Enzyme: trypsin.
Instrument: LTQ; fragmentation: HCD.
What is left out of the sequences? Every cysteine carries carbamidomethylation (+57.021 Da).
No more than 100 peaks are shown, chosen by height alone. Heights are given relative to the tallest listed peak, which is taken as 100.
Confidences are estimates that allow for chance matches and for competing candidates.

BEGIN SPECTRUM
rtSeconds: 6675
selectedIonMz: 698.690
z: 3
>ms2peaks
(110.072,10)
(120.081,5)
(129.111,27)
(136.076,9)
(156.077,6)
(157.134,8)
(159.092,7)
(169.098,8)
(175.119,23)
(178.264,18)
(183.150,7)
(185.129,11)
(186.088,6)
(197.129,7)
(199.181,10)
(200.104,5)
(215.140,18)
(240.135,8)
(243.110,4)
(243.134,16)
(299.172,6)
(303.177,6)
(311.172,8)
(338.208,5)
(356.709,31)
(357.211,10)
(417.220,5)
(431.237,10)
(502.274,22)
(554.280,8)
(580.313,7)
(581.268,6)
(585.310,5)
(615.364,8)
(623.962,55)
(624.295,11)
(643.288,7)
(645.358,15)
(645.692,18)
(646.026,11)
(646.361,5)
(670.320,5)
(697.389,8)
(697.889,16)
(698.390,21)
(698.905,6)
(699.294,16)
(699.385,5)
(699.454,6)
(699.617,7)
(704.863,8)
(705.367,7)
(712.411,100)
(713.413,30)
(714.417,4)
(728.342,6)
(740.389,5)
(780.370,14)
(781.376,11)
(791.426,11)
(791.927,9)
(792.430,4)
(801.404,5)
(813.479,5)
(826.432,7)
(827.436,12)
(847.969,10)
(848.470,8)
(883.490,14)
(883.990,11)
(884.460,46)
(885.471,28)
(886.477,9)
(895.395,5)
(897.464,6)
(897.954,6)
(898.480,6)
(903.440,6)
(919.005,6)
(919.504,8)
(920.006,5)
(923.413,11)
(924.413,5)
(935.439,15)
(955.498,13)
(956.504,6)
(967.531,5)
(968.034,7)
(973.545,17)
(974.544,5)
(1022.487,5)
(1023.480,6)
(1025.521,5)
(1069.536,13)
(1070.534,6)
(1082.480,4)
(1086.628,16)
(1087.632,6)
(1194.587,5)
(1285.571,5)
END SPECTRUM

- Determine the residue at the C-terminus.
  Arginine [R].

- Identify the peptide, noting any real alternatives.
  ELIGQGVEAQNAGDPLAQQR, 0.99

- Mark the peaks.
  175.119 y1, 303.177 y2, 431.237 y3, 502.274 y4, 615.364 y5, 712.411 y6, 356.709 y6(2+), 827.436 y7, 884.460 y8, 955.498 y9, 1069.536 y10, 243.134 b2, 826.432 b8, 897.464 b9, 1025.521 b10, 338.208 b3-H2O, 580.313 b6-H2O, 215.140 a2, 243.110 internal GQG, 299.172 internal IGQ, 357.211 y6(2+) isotope, 713.413 y6 isotope, 714.417 y6 2nd isotope, 956.504 y9 isotope, 1070.534 y10 isotope